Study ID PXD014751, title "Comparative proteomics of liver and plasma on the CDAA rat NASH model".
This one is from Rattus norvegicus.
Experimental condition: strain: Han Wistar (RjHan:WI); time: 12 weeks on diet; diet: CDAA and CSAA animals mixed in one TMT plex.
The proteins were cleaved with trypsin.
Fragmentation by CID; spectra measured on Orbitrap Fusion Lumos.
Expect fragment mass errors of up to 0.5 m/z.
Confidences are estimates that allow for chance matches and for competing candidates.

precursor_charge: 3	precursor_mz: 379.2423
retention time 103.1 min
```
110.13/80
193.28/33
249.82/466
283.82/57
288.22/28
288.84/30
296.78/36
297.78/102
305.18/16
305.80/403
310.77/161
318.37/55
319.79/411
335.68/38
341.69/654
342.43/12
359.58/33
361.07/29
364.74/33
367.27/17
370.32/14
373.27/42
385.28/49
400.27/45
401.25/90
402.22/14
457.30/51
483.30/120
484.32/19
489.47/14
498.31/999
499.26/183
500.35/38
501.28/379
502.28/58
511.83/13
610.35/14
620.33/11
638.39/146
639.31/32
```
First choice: [+229.1629]-GLTHPIRL (almost certain, 99%)
Monoisotopic mass: 1134.7076 Da
Explained intensity: 66%
Backbone bonds with an ion: 5 of 7
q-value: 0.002
Peptide ends: one end was not made by the enzyme
Fragment annotation: imm H at 110.13, y4++ at 249.82, y2+ at 288.22, b4-H2O++ at 310.77, y5++ at 318.37, b4++ at 319.79, precursor-H2O+++ at 373.27, b2+ at 400.27, y3+ at 401.25, y3+ isotope at 402.22, b3-H2O+ at 483.30, b3-H2O+ isotope at 484.32, y4+ at 498.31, y4+ isotope at 499.26, b3+ at 501.28, b3+ isotope at 502.28, b4+ at 638.39, b4+ isotope at 639.31